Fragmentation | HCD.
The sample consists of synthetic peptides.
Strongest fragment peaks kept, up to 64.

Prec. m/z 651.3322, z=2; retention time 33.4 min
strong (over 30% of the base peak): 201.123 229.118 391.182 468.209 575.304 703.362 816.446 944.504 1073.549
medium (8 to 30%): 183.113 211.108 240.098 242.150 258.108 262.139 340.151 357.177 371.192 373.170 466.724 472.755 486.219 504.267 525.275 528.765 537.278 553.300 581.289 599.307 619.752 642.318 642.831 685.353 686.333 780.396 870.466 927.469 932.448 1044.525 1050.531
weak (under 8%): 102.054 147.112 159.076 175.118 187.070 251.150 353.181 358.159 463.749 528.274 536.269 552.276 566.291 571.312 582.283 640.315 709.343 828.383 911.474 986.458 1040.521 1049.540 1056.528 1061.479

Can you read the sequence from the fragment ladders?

A neutral mass of 1300.650 Da follows from the precursor at m/z 651.3322 with charge 2+.

The y ladder begins at 19.018 (water plus a proton) and is read from the C-terminus:
y1 147.112: +128.094 = K
y2 262.139: +115.027 = D
y3 391.182: +129.043 = E
y4 504.267: +113.085 = L/I
y5 575.304: +71.037 = A
y6 703.362: +128.058 = Q
y7 816.446: +113.084 = L/I
y8 944.504: +128.058 = Q
y9 1073.549: +129.045 = E
Subtracting the last y ion from MH+: 228.11 = a mass that would fit D + L/I, or E + V, or M + P

We read the b series from the N-terminus, starting from a proton (1.007):
b2 229.118: +228.111 = a mass that would fit D + L/I, or E + V, or M + P
b3 358.159: +129.041 = E
b4 486.219: +128.060 = Q
b5 599.307: +113.088 = L/I
b? 911.474: +312.167 = residues not identified by this step
b? 1040.521: +129.047 = E
Gap between the last b ion and the whole peptide (MH+, less water): 243.13 = a mass that would fit D + K, or R + S

Partial sequence: [228.111]EQLQALEDK. Leu and Ile weigh the same, so both are written L.

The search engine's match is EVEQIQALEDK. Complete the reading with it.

228.111 = EV (calculated 228.111)
Whole peptide: calculated 1300.651 Da, measured 1300.650.

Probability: 99%
Ions assigned: 703.362 -> y6, 816.446 -> y7, 1073.549 -> y9, 575.304 -> y5, 201.123 -> a2, 468.209 -> b4-H2O, 944.504 -> y8, 391.182 -> y3, 229.118 -> b2, 504.267 -> y4, 581.289 -> b5-H2O, 262.139 -> y2, 211.108 -> b2-H2O, 258.108 -> internal EQ, 340.151 -> b3-H2O, 537.278 -> y9^2, 686.333 -> y6-NH3, 528.765 -> y9-NH3^2, 240.098 -> internal EQ-H2O, 486.219 -> b4, 242.150 -> internal QI, 599.307 -> b5, 371.192 -> internal EQI, 357.177 -> internal VEQ, 373.170 -> y3-H2O, 927.469 -> y8-NH3, 472.755 -> y8^2, 685.353 -> y6-H2O, 353.181 -> internal EQI-H2O, 102.054 -> a1, 147.112 -> y1, 358.159 -> b3, 911.474 -> b8, 1056.528 -> y9-NH3, 571.312 -> a5, 463.749 -> y8-H2O^2, 528.274 -> y9-H2O^2, 1040.521 -> b9